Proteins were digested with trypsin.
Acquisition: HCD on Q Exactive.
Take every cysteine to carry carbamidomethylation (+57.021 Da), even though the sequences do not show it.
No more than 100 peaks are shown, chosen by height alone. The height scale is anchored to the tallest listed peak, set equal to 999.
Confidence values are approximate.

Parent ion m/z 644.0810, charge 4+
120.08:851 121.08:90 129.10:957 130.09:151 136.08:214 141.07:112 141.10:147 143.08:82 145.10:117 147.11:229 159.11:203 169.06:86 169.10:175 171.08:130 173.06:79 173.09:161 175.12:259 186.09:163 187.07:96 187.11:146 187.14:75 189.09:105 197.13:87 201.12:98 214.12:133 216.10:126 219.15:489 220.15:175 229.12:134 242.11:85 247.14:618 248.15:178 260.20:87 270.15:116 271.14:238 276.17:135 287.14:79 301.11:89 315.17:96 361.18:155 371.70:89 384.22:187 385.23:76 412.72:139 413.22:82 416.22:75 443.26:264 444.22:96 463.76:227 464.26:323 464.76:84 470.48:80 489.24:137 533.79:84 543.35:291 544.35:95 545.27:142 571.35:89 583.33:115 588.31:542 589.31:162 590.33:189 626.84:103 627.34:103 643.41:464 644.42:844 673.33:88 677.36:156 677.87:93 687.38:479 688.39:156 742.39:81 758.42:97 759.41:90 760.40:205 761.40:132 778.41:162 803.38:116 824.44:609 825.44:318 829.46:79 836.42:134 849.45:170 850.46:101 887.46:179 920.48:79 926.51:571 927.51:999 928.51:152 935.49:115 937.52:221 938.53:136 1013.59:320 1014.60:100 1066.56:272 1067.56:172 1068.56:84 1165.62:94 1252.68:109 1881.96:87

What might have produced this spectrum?
KSQVFSTAADGQTSVEIHVVQGER
Probability correct: 0.99

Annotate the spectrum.
mz,ion
175.12,y1
361.18,y3
489.24,y4
588.31,y5
687.38,y6
824.44,y7
412.72,y7^2
937.52,y8
1066.56,y9
533.79,y9^2
1165.62,y10
583.33,y10^2
1252.68,y11
626.84,y11^2
443.26,b4
590.33,b5
677.36,b6
778.41,b7
849.45,b8
920.48,b9
287.14,y2-17
760.40,b7-18
416.22,b8-18^2
315.17,internal SQV
384.22,internal VVQG
120.08,immonium F
121.08,immonium F M+1
385.23,internal VVQG M+1
413.22,y7^2 M+1
589.31,y5 M+1
627.34,y11^2 M+1
688.39,y6 M+1
761.40,b7-18 M+1
825.44,y7 M+1
850.46,b8 M+1
938.53,y8 M+1
1067.56,y9 M+1
1068.56,y9 M+2

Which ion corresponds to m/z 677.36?
Ion: b6. m/z: 677.36. Corresponds to the first 6 residues (KSQVFS), charge 1+.

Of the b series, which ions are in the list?
b4, b5, b6, b7, b8 and b9.

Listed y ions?
y1, y3, y4, y5, y6, y7, y8, y9, y10 and y11.

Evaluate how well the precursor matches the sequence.
Using the theoretical m/z of 644.0793, one obtains an error of +2.6 ppm.